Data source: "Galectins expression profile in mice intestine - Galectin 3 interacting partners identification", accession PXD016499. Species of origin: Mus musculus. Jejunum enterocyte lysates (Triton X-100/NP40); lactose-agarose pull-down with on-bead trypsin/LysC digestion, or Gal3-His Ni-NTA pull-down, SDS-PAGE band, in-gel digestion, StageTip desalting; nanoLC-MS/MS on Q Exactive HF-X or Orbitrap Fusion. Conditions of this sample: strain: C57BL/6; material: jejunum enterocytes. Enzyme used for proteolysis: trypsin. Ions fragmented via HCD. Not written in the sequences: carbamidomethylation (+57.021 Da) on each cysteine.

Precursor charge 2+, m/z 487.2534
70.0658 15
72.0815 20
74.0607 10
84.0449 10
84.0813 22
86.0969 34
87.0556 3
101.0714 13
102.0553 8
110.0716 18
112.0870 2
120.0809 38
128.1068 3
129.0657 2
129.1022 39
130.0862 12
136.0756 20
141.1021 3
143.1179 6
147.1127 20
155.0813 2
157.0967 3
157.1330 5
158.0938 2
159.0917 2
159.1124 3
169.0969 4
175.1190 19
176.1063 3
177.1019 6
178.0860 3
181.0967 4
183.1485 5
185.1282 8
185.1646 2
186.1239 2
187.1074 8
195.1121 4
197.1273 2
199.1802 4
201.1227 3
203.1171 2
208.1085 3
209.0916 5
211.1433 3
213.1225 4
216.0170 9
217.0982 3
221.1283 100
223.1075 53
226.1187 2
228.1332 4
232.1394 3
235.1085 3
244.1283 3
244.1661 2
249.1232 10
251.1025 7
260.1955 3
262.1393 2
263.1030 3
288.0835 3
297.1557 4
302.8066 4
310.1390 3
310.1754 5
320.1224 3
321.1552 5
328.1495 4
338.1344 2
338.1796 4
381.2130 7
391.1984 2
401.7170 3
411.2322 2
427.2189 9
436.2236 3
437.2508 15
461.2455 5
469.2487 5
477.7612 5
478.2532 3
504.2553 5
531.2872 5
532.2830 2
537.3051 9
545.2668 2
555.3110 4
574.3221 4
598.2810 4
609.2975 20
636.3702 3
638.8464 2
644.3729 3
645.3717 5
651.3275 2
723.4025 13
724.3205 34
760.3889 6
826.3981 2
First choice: SYSVGVAYK
P(correct): 99%
Calculated mass: 972.4916 Da
Mass error: +0.6 ppm
Matched intensity: 30%
Backbone bonds with an ion: 6 of 8
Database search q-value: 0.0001
Species: Mus musculus
Annotation:
72.0815 → imm. V
84.0813 → imm. K-17
129.1022 → y1-18
130.0862 → y1-17
136.0756 → imm. Y
147.1127 → y1
223.1075 → a2
226.1187 → internal SVG-18
228.1332 → internal GVA
244.1283 → internal SVG
251.1025 → b2
310.1390 → a3
310.1754 → y2
320.1224 → b3-18
338.1344 → b3
381.2130 → y3
391.1984 → internal GVAY
537.3051 → y5
636.3702 → y6
723.4025 → y7